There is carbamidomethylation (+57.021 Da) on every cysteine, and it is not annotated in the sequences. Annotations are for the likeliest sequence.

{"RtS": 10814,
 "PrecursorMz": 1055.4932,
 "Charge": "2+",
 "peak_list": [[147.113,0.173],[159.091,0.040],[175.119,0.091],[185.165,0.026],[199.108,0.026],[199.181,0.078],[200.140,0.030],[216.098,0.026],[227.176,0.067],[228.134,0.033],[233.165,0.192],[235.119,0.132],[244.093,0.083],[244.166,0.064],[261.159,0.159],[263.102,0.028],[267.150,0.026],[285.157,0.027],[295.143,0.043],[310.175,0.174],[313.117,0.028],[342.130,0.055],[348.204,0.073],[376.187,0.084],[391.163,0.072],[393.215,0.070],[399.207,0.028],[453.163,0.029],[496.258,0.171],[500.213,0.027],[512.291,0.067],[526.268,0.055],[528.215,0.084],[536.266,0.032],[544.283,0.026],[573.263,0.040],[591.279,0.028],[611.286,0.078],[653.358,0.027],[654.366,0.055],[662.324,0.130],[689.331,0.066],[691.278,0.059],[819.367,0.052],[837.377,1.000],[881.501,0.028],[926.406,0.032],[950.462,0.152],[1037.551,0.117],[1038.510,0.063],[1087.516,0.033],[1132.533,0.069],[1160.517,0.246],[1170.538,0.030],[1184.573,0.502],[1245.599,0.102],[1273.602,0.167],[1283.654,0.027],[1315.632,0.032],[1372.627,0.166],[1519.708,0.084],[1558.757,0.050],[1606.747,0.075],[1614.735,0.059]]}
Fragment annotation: 147.113 is y1 | 159.091 is Imm-W | 216.098 is internal-QS | 233.165 is a2 | 235.119 is internal-PH | 244.093 is internal-DQ | 261.159 is b2 | 263.102 is internal-FD | 310.175 is y2 | 342.130 is internal-PED | 348.204 is internal-PHI | 376.187 is b3 | 391.163 is internal-FDQ | 496.258 is y3 | 573.263 is b5-H2O | 591.279 is b5 | 611.286 is y4 | 819.367 is y6-H2O | 837.377 is y6 | 926.406 is b8 | 950.462 is y7 | 1087.516 is y8 | 1160.517 is b10 | 1184.573 is y9 | 1273.602 is b11 | 1315.632 is y10 | 1372.627 is y11 | 1519.708 is y12 | 1606.747 is y13 | 1614.735 is b14
Proposed peptide: LFDQSFGMPHIPEDWYK
Probability correct: 0.99
PTMs: none | Elemental formula: C100H136N22O27S | Calculated monoisotopic mass: 2108.9666 Da | Explained intensity: 70% | Protein match: Heat shock protein beta-1 (HSPB1, H0Z2A1) | Species: Taeniopygia guttata | Neutral mass: 2108.972 Da | Residues whose order the peaks leave open: L1-F2, P12-E13

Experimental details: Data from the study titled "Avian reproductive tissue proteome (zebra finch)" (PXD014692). Sample origin: Taeniopygia guttata. Conditions of this sample: run type: fraction series; extract: RIPA buffer protein extract, SDS-PAGE in-gel tryptic digest. Peptides were generated by digestion with trypsin. The instrument in this experiment was Q Exactive; ions were fragmented by HCD.